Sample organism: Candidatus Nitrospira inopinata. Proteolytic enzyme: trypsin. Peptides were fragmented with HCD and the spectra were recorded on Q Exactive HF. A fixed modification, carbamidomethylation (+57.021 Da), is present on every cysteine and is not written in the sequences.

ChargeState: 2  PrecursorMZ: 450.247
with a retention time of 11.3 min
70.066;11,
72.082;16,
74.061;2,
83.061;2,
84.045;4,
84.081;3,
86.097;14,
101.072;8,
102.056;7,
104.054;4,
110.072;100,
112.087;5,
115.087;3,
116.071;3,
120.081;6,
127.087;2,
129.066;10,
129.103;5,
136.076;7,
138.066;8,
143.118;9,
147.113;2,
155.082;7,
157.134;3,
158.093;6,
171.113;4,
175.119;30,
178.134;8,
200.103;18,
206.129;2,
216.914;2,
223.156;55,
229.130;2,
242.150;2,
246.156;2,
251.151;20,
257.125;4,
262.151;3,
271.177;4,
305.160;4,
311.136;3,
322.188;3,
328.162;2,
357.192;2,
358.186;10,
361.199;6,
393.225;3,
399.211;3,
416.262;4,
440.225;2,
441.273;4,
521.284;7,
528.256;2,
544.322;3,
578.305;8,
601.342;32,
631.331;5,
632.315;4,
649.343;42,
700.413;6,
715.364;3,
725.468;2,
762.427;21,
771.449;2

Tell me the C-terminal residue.
Arginine (R).

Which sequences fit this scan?
HIQQAFR
Assignment confidence: high

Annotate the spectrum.
84.045	imm Q-NH3
86.097	imm L/I
101.072	imm Q
110.072	imm H
112.087	imm R-NH3
120.081	imm F
158.093	y1-NH3+
175.119	y1+
200.103	internal-QA
223.156	a2+
229.130	internal-QQ-CO
242.150	internal-IQ
251.151	b2+
257.125	internal-QQ
305.160	y2-NH3+
322.188	y2+
328.162	internal-QQA
361.199	b3-H2O+
393.225	y3+
521.284	y4+
578.305	b5+
632.315	y5-NH3+
649.343	y5+
762.427	y6+

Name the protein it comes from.
Uncharacterized protein (NITINOP_2753, A0A0S4KWG6), residues 220 to 226.

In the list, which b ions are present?
b2 and b5.